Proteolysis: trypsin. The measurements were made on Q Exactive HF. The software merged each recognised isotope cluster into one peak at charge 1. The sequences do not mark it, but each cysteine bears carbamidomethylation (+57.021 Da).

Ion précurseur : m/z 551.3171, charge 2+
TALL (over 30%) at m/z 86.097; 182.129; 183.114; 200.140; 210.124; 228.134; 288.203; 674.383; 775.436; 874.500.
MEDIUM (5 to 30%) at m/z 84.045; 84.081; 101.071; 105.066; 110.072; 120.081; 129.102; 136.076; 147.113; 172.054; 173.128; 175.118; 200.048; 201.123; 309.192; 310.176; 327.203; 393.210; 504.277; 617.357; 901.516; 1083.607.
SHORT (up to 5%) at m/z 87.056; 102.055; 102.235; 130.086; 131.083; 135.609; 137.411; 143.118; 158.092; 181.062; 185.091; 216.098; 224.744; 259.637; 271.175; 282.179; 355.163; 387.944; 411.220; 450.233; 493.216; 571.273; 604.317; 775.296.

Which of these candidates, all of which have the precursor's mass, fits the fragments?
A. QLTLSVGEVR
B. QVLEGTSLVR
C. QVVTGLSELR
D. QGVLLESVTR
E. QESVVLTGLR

C

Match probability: 99%
Annotation: imm(E-H2O) = 84.045, imm(L/I) = 86.097, a1 = 101.071, imm(E) = 102.055, y1-NH3 = 158.092, int. VT-CO = 173.128, y1 = 175.118, int. VT-H2O = 183.114, a2 = 200.140, int. VT = 201.123, b2-H2O = 210.124, b2 = 228.134, y2-NH3 = 271.175, y2 = 288.203, b3-H2O = 309.192, b3-NH3 = 310.176, b3 = 327.203, b4-NH3 = 411.220, y4 = 504.277, y5 = 617.357, y6 = 674.383, y7 = 775.436, y8 = 874.500